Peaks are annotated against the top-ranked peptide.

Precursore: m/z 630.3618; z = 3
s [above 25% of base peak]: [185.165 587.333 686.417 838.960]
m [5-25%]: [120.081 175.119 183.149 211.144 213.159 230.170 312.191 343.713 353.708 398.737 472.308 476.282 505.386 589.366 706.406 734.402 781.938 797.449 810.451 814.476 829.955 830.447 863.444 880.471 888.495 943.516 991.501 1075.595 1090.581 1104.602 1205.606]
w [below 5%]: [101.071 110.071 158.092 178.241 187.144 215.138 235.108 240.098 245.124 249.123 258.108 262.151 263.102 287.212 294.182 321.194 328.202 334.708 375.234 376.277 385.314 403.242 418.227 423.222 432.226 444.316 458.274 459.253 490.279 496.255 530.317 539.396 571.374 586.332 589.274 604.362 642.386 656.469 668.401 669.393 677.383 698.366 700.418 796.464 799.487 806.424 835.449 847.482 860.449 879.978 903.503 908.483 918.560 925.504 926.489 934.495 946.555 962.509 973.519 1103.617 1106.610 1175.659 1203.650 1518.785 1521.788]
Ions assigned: immonium Q 101.071; immonium F 120.081; y1-17 158.092; y1 175.119; PL-28 internal 183.149; a2 185.165; LT-28 internal 187.144; PL internal 211.144; b2 213.159; LT internal 215.138; whole tag 230.170; DF-28 internal 235.108; EQ-18 internal 240.098; y2-17 245.124; EQ internal 258.108; y2 262.151; DF internal 263.102; PLT-18 internal 294.182; PLT internal 312.191; y6-18^2 334.708; y6^2 343.713; y3 375.234; y7-18^2 398.737; y4-18 458.274; y4-17 459.253; GGK(+229.16) internal 472.308; y4 476.282; VGGK(+229.16) internal 571.374; GGK(+229.16)D internal 587.333; y5 589.366; y6-18 668.401; y6-17 669.393; GK(+229.16)DF internal 677.383; y6 686.417; y11^2 781.938; y7-18 796.464; y7-17 797.449; b6 799.487; y12^2 810.451; y7 814.476; y13-18^2 829.955; y13-17^2 830.447; y13^2 838.960; y14-17^2 879.978; y14^2 888.495; a7 918.560; y8-18 925.504; y8-17 926.489; y8 943.516; b7 946.555; b8 1075.595; y9 1090.581; a9 1175.659; b9 1203.650; y10 1205.606
Call: LVGGK(+229.16)DFEQPLTISR
Probability: 99%
Next best: none in contention
Modified residues: a TMT 6/10/11-plex tag on K5
Chemical formula: C82[13C]4H142N21[15N]O25
Error: +0.8 ppm
Explained intensity: 76%
Backbone bonds with an ion: 14 of 14
Protein's organism: Felis catus
Precursor neutral mass: 1888.064 Da
Stretches of unproven order: none

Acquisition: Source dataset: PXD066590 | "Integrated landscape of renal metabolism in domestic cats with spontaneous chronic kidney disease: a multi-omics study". The sample under study is from Felis catus. Experimental condition: material: kidney medulla. Cleaved with trypsin. Spectra were acquired on Orbitrap Fusion Lumos.